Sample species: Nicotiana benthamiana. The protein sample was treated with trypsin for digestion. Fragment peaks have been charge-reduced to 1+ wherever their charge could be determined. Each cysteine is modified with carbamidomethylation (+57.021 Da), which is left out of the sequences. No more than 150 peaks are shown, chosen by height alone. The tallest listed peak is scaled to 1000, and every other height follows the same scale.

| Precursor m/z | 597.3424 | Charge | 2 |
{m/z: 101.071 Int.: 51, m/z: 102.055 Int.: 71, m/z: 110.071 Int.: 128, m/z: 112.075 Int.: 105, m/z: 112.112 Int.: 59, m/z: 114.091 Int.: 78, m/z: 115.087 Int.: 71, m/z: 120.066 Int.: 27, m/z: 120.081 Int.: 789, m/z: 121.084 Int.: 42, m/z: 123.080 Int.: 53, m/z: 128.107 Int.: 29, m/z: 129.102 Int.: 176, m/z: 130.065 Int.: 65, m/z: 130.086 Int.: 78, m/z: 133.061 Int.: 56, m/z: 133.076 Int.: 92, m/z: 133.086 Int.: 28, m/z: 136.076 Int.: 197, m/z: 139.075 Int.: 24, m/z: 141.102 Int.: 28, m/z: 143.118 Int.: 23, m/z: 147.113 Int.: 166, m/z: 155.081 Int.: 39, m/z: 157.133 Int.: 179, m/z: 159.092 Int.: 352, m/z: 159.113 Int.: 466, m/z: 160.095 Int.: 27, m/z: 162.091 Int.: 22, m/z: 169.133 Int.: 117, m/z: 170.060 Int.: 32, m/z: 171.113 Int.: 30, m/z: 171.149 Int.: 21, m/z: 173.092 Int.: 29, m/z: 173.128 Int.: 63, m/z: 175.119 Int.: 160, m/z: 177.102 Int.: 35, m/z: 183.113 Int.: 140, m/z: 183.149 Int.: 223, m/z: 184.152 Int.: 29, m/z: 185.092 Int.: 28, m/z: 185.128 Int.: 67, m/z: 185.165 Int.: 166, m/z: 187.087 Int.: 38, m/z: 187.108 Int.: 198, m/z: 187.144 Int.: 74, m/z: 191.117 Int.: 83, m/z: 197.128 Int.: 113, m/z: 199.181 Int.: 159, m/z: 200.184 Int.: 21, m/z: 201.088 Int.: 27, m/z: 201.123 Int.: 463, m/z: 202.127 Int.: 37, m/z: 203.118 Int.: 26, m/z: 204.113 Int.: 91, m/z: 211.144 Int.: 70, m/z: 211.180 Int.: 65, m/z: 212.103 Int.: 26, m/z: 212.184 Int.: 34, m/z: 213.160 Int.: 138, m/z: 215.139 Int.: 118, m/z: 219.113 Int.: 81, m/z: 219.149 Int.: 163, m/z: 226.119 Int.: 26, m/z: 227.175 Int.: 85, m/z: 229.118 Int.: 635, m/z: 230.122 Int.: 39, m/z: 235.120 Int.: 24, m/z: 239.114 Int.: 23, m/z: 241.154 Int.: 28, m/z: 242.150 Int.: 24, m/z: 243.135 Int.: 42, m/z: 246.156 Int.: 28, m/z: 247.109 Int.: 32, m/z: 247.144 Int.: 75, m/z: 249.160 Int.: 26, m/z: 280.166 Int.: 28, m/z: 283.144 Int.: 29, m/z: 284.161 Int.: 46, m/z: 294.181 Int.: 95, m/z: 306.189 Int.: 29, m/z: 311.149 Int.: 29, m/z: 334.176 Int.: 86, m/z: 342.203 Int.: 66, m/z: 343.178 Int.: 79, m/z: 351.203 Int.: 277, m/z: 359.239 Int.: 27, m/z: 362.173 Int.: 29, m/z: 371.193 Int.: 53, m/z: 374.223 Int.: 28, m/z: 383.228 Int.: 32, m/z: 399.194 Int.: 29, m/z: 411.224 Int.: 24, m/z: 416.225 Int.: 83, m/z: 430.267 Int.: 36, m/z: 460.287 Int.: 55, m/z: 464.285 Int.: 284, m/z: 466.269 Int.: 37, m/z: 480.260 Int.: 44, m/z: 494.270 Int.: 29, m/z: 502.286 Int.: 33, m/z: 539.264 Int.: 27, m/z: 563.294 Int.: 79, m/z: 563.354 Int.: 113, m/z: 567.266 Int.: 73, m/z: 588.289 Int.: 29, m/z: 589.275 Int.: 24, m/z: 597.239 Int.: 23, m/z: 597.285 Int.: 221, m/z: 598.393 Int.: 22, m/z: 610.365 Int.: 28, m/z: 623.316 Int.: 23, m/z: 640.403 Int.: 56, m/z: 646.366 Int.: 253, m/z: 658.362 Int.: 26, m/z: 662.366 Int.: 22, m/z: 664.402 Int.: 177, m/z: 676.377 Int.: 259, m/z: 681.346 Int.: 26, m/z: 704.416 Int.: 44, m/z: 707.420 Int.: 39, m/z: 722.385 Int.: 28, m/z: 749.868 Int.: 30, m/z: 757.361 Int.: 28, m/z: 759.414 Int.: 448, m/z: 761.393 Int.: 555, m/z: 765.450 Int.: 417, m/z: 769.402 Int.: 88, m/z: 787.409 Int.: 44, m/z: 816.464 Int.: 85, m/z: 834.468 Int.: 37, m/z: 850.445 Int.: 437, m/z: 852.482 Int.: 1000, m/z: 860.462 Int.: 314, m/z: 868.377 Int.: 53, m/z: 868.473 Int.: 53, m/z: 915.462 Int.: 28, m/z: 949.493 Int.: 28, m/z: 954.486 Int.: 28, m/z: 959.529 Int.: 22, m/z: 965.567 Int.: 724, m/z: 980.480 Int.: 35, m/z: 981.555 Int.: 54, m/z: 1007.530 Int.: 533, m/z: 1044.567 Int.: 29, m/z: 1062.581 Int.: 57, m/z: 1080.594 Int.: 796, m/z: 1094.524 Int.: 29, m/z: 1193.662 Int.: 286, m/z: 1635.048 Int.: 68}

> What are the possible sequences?
IDLSTTVLGFK (confidence 99%)

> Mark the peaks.
120.081 (imm F), 121.084 (imm F 13C), 129.102 (y1-H2O+), 130.086 (y1-NH3+), 143.118 (internal-LG-CO), 147.113 (y1+), 171.113 (internal-LG), 185.165 (internal-VL-CO), 201.123 (a2+), 202.127 (a2+ 13C), 213.160 (internal-VL), 229.118 (b2+), 230.122 (b2+ 13C), 294.181 (y2+), 334.176 (y3-NH3+), 342.203 (b3+), 351.203 (y3+), 374.223 (y7-H2O++), 383.228 (y7++), 411.224 (b4-H2O+), 464.285 (y4+), 563.354 (y5+), 664.402 (y6+), 765.450 (y7+), 834.468 (y8-H2O+), 852.482 (y8+), 965.567 (y9+), 1062.581 (y10-H2O+), 1080.594 (y10+)

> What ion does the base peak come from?
The ion y8+ gives the peak at m/z 852.482; it corresponds to the last 8 residues (STTVLGFK), charge 1+.

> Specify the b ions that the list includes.
b2 and b3.